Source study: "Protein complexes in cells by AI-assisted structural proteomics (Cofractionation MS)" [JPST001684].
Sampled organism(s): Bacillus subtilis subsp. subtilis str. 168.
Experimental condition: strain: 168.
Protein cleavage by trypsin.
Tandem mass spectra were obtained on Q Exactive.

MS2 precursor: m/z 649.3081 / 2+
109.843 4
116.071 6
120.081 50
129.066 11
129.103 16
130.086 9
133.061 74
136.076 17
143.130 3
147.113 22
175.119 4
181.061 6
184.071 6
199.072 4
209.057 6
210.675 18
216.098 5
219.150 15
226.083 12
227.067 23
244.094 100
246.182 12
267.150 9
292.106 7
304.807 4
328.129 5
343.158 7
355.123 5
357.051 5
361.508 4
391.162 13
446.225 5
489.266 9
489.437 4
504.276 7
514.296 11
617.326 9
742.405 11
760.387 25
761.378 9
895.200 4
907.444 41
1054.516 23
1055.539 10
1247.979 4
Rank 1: QDFNLSSDLMK [tentative]
Assigned peaks:
120.08 → imm. F
129.10 → y1-H2O
130.09 → y1-NH3
147.11 → y1
216.10 → a2
226.08 → b2-H2O
227.07 → b2-NH3
244.09 → b2
391.16 → b3
907.44 → y8
1054.52 → y9